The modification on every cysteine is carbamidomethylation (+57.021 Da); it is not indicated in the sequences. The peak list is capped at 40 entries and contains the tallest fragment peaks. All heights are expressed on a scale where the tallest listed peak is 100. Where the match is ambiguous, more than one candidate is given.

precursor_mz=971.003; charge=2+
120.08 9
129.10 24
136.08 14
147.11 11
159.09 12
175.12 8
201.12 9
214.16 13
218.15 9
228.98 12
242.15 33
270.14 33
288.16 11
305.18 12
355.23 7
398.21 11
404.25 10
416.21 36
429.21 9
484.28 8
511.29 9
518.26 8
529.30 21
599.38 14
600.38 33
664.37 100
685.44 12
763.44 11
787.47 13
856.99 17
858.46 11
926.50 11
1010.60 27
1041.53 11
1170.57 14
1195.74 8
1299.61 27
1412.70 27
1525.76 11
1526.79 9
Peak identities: y6 (664.37), b4 (416.21), int(IQ) (242.15), b3-18 (270.14), y12 (1412.70), y11 (1299.61), y1-18 (129.10), b5 (529.30), imm(Y) (136.08), y10 (1170.57), int(IQ-28) (214.16), b3 (288.16), y1 (147.11), y8 (926.50), y7 (763.44), y9 (1041.53), b4-18 (398.21), y4 (404.25), y2-17 (201.12), y2 (218.15), b5-18 (511.29), int(QIIE) (484.28), int(PYSVA) (518.26), int(IQI) (355.23)
Candidate: SSIQIIEEDYVPYSVAK
ID confidence: 90%
Modified residues: none | Molecular formula: C88H137N19O30 | Calculated mass: 1939.9779 Da | Explained intensity: 68% | Backbone bonds with an ion: 12 of 16 | Measured neutral mass: 1939.991 Da | Order not fixed by the main ion series: S1-I3, P12-Y13, S14-V15

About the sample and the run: Sample details: organism: Metallosphaera javensis and Candidatus Micrarchaeota ARM-1; material: whole cells; treatment: co-culture with symbiont ARM-1. The sample was digested using trypsin. The mass spectrometer used was Orbitrap Exploris 480, with HCD as the fragmentation method.